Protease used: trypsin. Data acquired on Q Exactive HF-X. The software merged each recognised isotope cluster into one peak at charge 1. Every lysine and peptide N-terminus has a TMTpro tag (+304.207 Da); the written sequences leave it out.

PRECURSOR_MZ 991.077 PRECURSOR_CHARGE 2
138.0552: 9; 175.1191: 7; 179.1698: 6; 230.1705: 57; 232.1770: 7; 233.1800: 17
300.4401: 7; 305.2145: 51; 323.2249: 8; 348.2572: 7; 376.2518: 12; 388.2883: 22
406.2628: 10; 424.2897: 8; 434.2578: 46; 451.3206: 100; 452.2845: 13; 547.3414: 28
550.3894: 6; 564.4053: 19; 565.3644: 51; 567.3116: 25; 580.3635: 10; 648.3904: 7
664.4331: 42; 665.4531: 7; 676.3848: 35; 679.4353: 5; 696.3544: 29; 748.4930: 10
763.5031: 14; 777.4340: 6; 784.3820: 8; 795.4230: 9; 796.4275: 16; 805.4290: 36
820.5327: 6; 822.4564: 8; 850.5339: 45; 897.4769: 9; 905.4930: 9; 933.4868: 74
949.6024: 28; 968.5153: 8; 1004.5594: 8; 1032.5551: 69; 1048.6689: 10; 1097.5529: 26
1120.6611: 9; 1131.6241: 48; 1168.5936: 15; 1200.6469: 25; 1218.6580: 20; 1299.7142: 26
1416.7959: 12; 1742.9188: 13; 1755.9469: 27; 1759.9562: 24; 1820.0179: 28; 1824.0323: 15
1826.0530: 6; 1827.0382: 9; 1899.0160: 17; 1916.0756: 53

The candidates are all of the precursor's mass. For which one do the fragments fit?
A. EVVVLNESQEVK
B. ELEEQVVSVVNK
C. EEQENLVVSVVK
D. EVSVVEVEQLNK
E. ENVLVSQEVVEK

B, sequence ELEEQVVSVVNK. b and y ions with a match: 4 for A, 16 for B, 3 for C, 4 for D and 4 for E.

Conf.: 99%
Explained peaks: 305.2145 = whole tag, 406.2628 = a1, 434.2578 = b1, 451.3206 = y1, 547.3414 = b2, 565.3644 = y2, 648.3904 = a3, 664.4331 = y3, 676.3848 = b3, 763.5031 = y4, 777.4340 = a4, 805.4290 = b4, 850.5339 = y5, 905.4930 = a5, 933.4868 = b5, 949.6024 = y6, 1004.5594 = a6, 1032.5551 = b6, 1048.6689 = y7, 1131.6241 = b7, 1200.6469 = b8-H2O, 1218.6580 = b8, 1299.7142 = b9-H2O, 1416.7959 = b10